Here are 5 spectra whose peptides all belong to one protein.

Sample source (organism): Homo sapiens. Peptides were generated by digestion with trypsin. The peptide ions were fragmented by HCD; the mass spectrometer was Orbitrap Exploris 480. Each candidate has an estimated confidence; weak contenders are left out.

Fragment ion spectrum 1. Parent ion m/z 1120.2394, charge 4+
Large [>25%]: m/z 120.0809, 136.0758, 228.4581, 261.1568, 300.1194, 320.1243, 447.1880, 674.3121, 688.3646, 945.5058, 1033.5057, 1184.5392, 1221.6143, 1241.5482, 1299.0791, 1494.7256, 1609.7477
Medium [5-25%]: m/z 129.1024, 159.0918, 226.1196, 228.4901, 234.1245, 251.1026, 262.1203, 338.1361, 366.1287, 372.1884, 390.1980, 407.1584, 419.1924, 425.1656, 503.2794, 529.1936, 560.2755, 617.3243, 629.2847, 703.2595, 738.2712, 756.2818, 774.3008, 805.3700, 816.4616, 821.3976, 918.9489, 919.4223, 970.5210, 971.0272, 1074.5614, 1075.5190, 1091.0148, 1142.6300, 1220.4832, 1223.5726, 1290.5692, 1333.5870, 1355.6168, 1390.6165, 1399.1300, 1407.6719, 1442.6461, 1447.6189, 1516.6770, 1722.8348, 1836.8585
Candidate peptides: {"SSYSYDAPSDFINFSSLDDEGDTQNIDSWFEEKANLENK": "very strong, 99%"}
Fragment matches: 261.1568 is y2 +NK, 390.1980 is y3 +E, 503.2794 is y4 +L, 617.3243 is y5 +N, 688.3646 is y6 +A, 816.4616 is y7 +K, 945.5058 is y8 +E, 1074.5614 is y9 +E, 1221.6143 is y10 +F, 1407.6719 is y11 +W, 1494.7256 is y12 +S, 1609.7477 is y13 +D, 805.3700 is y13²⁺, 1722.8348 is y14 +I, 1836.8585 is y15 +N, 918.9489 is y15²⁺, 1033.5057 is y17²⁺ +TQ, 1091.0148 is y18²⁺ +D, 1241.5482 is y21²⁺ +DEG, 1299.0791 is y22²⁺ +D, 1355.6168 is y23²⁺ +L, 1399.1300 is y24²⁺ +S, 1442.6461 is y25²⁺ +S, 338.1361 is b3 +SSY, 425.1656 is b4 +S, 703.2595 is b6 +YD, 774.3008 is b7 +A, 1220.4832 is b11, 1447.6189 is b13 +IN, 129.1024 is y1-H2O, 372.1884 is y3-H2O, 1290.5692 is y22-NH3²⁺, 1390.6165 is y24-NH3²⁺, 320.1243 is b3-H2O, 407.1584 is b4-H2O, 756.2818 is b7-H2O, 234.1245 is internal NF-CO, 251.1026 is internal SY, 262.1203 is internal NF, 300.1194 is internal PSD, 366.1287 is internal SYD, 447.1880 is internal YDAP, 529.1936 is internal YSYD, 560.2755 is internal PSDFI, 674.3121 is internal PSDFIN, 120.0809 is Imm-F, 136.0758 is Imm-Y, 159.0918 is Imm-W

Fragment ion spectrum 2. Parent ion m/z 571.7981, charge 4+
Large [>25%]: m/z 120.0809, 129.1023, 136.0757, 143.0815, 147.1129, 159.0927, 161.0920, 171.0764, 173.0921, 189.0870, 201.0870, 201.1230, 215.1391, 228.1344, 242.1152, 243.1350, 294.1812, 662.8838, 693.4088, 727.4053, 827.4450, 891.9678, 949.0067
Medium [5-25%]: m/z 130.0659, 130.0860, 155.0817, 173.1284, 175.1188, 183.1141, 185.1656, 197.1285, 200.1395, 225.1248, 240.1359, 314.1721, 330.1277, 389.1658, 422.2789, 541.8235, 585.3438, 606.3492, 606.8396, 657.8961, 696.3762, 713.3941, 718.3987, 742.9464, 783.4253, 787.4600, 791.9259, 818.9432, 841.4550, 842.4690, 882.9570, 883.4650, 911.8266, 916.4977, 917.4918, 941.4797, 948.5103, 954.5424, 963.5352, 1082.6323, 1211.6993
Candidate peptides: {"STAELEAEELEKLQQYKFK": "very strong, 99%"}
Fragment matches: 147.1129 is y1 +K, 294.1812 is y2 +F, 422.2789 is y3 +K, 585.3438 is y4 +Y, 713.3941 is y5 +Q, 841.4550 is y6 +Q, 954.5424 is y7 +L, 1082.6323 is y8 +K, 541.8235 is y8²⁺, 606.3492 is y9²⁺ +E, 662.8838 is y10²⁺ +L, 727.4053 is y11²⁺ +E, 791.9259 is y12²⁺ +E, 827.4450 is y13²⁺ +A, 891.9678 is y14²⁺ +E, 948.5103 is y15²⁺ +L, 189.0870 is b2 +ST, 389.1658 is b4 +AE, 129.1023 is y1-H2O, 130.0860 is y1-NH3, 696.3762 is y5-NH3, 718.3987 is y11-H2O²⁺, 818.9432 is y13-NH3²⁺, 882.9570 is y14-H2O²⁺, 883.4650 is y14-NH3²⁺, 171.0764 is b2-H2O, 242.1152 is b3-H2O, 161.0920 is a2, 155.0817 is internal TA-H2O, 173.0921 is internal TA, 201.0870 is internal AE, 215.1391 is internal EL-CO, 225.1248 is internal EL-H2O, 243.1350 is internal EL, 314.1721 is internal AEL, 330.1277 is internal EAE, 120.0809 is Imm-F, 136.0757 is Imm-Y, 949.0067 is y15²⁺ M+1

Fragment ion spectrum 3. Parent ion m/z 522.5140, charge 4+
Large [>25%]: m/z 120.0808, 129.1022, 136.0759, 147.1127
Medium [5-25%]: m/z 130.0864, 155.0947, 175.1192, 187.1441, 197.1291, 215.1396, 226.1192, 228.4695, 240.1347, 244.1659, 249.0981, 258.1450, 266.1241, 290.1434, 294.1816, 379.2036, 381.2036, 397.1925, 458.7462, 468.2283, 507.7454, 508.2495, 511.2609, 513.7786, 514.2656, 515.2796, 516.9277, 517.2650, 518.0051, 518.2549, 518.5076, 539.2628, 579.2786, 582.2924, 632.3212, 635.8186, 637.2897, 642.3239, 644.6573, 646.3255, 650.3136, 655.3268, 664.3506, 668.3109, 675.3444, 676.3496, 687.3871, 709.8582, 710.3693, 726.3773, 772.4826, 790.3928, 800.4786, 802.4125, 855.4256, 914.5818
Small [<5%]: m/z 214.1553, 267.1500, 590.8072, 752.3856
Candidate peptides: {"HQLEEELRQQKEAACFK": "very strong, 99%"}
Fragment matches: 147.1127 is y1 +K, 294.1816 is y2 +F, 397.1925 is y3 +C, 468.2283 is y4 +A, 539.2628 is y5 +A, 668.3109 is y6 +E, 790.3928 is y13²⁺, 266.1241 is b2 +HQ, 379.2036 is b3 +L, 508.2495 is b4 +E, 637.2897 is b5 +E, 518.2549 is b8²⁺ +ELR, 582.2924 is b9²⁺ +Q, 646.3255 is b10²⁺ +Q, 710.3693 is b11²⁺ +K, 516.9277 is b12³⁺ +E, 129.1022 is y1-H2O, 130.0864 is y1-NH3, 249.0981 is b2-NH3, 518.0051 is prec-H2O⁴⁺, 120.0808 is Imm-F, 517.2650 is b12³⁺ M+1

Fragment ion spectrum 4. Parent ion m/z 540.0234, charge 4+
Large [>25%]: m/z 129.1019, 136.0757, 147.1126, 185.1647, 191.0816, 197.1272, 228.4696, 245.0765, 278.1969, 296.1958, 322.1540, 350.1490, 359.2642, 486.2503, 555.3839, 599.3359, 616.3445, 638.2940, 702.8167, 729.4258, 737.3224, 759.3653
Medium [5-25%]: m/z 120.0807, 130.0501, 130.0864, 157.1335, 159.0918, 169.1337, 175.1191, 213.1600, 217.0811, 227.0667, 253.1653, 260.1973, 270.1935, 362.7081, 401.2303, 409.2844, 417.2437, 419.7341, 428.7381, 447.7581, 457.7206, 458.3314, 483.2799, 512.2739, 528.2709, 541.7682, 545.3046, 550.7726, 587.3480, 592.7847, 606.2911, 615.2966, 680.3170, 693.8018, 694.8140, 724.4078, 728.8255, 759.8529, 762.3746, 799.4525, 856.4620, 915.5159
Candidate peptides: {"IRMPTKEDEEEDEPVVIK": "very strong, 99%"}
Fragment matches: 147.1126 is y1 +K, 260.1973 is y2 +I, 359.2642 is y3 +V, 458.3314 is y4 +V, 555.3839 is y5 +P, 278.1969 is y5²⁺, 799.4525 is y7 +DE, 270.1935 is b2 +IR, 401.2303 is b3 +M, 599.3359 is b5 +PT, 856.4620 is b7 +KE, 428.7381 is b7²⁺, 486.2503 is b8²⁺ +D, 550.7726 is b9²⁺ +E, 615.2966 is b10²⁺ +E, 737.3224 is b12²⁺ +ED, 129.1019 is y1-H2O, 130.0864 is y1-NH3, 253.1653 is b2-NH3, 419.7341 is b7-H2O²⁺, 541.7682 is b9-H2O²⁺, 606.2911 is b10-H2O²⁺, 728.8255 is b12-NH3²⁺, 296.1958 is internal PVV

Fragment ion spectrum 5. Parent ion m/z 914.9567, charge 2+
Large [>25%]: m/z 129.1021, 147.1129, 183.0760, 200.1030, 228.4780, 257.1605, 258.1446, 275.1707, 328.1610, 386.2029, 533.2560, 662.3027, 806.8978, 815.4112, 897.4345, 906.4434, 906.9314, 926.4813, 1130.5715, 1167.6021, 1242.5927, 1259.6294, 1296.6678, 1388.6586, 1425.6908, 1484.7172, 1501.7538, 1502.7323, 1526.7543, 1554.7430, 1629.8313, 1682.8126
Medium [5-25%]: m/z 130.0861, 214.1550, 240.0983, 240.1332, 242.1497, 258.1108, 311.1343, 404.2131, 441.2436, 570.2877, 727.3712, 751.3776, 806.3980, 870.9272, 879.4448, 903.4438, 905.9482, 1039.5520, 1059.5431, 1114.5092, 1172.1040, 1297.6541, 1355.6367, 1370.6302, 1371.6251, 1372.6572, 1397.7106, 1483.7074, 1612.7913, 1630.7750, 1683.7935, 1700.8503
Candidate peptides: {"AQQLEEARLQEEEQK": "very strong, 99%"}
Fragment matches: 147.1129 is y1 +K, 275.1707 is y2 +Q, 404.2131 is y3 +E, 533.2560 is y4 +E, 662.3027 is y5 +E, 903.4438 is y7 +LQ, 1059.5431 is y8 +R, 1130.5715 is y9 +A, 1259.6294 is y10 +E, 1388.6586 is y11 +E, 1501.7538 is y12 +L, 751.3776 is y12²⁺, 1629.8313 is y13 +Q, 815.4112 is y13²⁺, 879.4448 is y14²⁺ +Q, 200.1030 is b2 +AQ, 328.1610 is b3 +Q, 441.2436 is b4 +L, 570.2877 is b5 +E, 926.4813 is b8 +EAR, 1039.5520 is b9 +L, 1167.6021 is b10 +Q, 1296.6678 is b11 +E, 1425.6908 is b12 +E, 1554.7430 is b13 +E, 1682.8126 is b14 +Q, 129.1021 is y1-H2O, 130.0861 is y1-NH3, 257.1605 is y2-H2O, 258.1446 is y2-NH3, 386.2029 is y3-H2O, 1242.5927 is y10-NH3, 1370.6302 is y11-H2O, 1371.6251 is y11-NH3, 1484.7172 is y12-NH3, 1612.7913 is y13-NH3, 806.3980 is y13-H2O²⁺, 806.8978 is y13-NH3²⁺, 870.9272 is y14-NH3²⁺, 183.0760 is b2-NH3, 311.1343 is b3-NH3, 1397.7106 is a12, 1526.7543 is a13, 905.9482 is prec-H2O²⁺, 906.4434 is prec-NH3²⁺, 214.1550 is internal QL-CO, 240.0983 is internal QE-H2O, 242.1497 is internal QL, 258.1108 is internal QE

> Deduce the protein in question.
Targeting protein for Xklp2 (TPX2, Q9ULW0).

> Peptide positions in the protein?
SSYSYDAPSDFINFSSLDDEGDTQNIDSWFEEKANLENK (6-44), STAELEAEELEKLQQYKFK (385-403), IRMPTKEDEEEDEPVVIK (495-512), HQLEEELRQQKEAACFK (610-626), AQQLEEARLQEEEQK (686-700).

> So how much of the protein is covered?
covered=108; length=747 residues; coverage=14%